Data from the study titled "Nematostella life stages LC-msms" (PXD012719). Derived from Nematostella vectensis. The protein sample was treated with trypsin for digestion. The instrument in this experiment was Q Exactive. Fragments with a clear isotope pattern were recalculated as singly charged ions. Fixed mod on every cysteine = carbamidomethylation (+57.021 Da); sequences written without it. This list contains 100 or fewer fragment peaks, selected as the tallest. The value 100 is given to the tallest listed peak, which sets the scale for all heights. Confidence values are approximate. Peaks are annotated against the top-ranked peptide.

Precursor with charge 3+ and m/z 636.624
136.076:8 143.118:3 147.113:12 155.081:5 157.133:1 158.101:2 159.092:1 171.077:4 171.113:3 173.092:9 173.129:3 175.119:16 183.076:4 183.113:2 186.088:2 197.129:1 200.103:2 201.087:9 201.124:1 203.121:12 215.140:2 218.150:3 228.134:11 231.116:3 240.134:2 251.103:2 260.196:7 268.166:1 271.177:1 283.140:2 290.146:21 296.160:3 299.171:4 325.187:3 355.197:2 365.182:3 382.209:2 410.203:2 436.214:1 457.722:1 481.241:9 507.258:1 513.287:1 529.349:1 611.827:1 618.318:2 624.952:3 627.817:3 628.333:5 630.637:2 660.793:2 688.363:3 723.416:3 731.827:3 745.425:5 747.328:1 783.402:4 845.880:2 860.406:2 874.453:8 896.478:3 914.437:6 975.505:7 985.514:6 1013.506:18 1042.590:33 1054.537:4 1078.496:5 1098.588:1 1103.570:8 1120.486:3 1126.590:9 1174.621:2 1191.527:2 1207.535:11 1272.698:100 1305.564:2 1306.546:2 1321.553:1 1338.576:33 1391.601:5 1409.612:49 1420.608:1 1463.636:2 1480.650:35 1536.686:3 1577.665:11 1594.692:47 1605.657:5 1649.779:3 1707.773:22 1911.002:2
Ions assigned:
175.119 → y1 +R
290.146 → y2 +D
1078.496 → y8
1207.535 → y9 +E
1338.576 → y10 +M
1409.612 → y11 +A
1480.650 → y12 +A
1594.692 → y13 +N
1707.773 → y14 +L
201.087 → b2 +EA
1321.553 → y10-NH3
660.793 → y10-H2O²⁺
1391.601 → y11-H2O
1463.636 → y12-NH3
731.827 → y12-H2O²⁺
1577.665 → y13-NH3
845.880 → y14-NH3²⁺
183.076 → b2-H2O
296.160 → b3-H2O
410.203 → b4-H2O
481.241 → b5-H2O
173.092 → a2
186.088 → internal-NA
228.134 → internal-LN
299.171 → internal-ALN
Ranking:
* EALNAAMEEEMKRDDR, probability 99%
Chemical formula: C75H126N24O30S2; Monoisotopic mass: 1906.8513 Da; Share of listed intensity explained: 47%; Backbone bonds with an ion: 9 of 15; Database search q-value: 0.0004; Organism: Nematostella vectensis; Neutral mass: 1906.850 Da; Order not shown by the fragments: E1-A2, E9-D14